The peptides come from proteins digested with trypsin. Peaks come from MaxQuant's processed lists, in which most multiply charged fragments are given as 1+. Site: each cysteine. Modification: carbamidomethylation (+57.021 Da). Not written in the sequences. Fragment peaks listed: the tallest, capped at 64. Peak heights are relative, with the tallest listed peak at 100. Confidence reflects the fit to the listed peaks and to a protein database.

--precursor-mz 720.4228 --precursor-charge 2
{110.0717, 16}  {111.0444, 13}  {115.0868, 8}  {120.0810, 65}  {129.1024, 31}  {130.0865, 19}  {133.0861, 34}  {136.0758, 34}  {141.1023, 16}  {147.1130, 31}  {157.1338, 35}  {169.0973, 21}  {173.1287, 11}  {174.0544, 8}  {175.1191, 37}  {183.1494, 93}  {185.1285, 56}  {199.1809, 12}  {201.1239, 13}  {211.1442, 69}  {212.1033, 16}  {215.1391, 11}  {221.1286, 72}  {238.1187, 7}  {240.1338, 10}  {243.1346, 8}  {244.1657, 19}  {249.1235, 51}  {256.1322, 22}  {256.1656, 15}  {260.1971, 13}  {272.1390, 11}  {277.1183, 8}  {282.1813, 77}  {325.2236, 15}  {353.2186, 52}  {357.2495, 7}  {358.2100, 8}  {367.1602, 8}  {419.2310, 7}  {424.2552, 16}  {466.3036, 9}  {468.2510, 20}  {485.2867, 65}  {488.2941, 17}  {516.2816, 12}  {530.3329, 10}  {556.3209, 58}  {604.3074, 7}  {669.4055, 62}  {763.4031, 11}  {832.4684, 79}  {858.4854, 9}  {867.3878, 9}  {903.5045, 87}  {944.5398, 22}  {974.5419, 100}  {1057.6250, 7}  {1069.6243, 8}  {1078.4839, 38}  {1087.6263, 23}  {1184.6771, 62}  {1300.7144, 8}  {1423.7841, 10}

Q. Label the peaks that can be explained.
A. imm(Y) at 136.08; internal AP-CO at 141.10; a2 at 157.13; internal AP at 169.10; y1 at 175.12; internal PL-CO at 183.15; b2 at 185.13; internal PL at 211.14; internal APA at 240.13; b3 at 256.17; internal LAP at 282.18; a4 at 325.22; b4 at 353.22; internal LAAY at 419.23; b5 at 466.30; y5 at 485.29; internal PLAAY at 516.28; y6 at 556.32; y7 at 669.41; y8 at 832.47; y9 at 903.50; y10 at 974.54; y11 at 1087.63; y12 at 1184.68

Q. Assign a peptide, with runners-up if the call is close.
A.
  ALAPLAAYLAPAAAR (confidence 99%)

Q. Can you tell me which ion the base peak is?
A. The peak at m/z 974.5419 is y10: the last 10 residues (AAYLAPAAAR), charge 1+.

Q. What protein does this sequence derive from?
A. ELAV-like protein 1 (LOC118265241, A0A2H1W891, Spodoptera frugiperda), residues 226 to 240 (not unique: other genes encoding it, 1).

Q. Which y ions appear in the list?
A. y1, y5, y6, y7, y8, y9, y10, y11 and y12.

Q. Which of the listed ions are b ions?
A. b2, b3, b4 and b5.